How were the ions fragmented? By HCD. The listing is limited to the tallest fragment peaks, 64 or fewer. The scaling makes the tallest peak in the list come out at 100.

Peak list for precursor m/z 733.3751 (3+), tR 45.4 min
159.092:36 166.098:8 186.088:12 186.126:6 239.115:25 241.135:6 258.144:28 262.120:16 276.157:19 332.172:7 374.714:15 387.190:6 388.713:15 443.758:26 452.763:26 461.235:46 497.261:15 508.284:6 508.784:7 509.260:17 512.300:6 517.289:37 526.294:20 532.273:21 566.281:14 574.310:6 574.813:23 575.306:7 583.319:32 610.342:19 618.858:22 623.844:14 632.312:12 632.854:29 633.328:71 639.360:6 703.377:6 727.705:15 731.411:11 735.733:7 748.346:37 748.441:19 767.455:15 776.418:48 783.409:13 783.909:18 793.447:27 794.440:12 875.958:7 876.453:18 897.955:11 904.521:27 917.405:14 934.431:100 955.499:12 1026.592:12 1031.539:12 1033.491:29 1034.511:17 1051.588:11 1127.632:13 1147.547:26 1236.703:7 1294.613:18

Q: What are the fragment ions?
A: 276.157 = y2 +EK, 461.235 = y4 +GQ, 532.273 = y5 +A, 633.328 = y6 +T, 748.346 = y7 +D, 934.431 = y8 +W, 1033.491 = y9 +V, 1147.547 = y10 +N, 1294.613 = y11 +F, 239.115 = b2 +HT, 509.260 = b4 +NR, 566.281 = b5 +G, 332.172 = b6++ +P, 776.418 = b7 +I, 388.713 = b7++, 904.521 = b8 +K, 452.763 = b8++, 1051.588 = b9 +F, 526.294 = b9++, 583.319 = b10++ +N, 632.854 = b11++ +V, 783.409 = b13++ +WD, 897.955 = b16++ +TAG, 258.144 = y2-H2O, 387.190 = y3-NH3, 917.405 = y8-NH3, 443.758 = b8-H2O++, 517.289 = b9-H2O++, 574.310 = b10-H2O++, 574.813 = b10-NH3++, 623.844 = b11-H2O++, 727.705 = p-NH3+++, 186.088 = int. GQ, 262.120 = int. FN, 159.092 = imm W, 783.909 = b13++ iso1

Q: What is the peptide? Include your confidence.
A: HTNRGPIKFNVWDTAGQEK
Confidence: high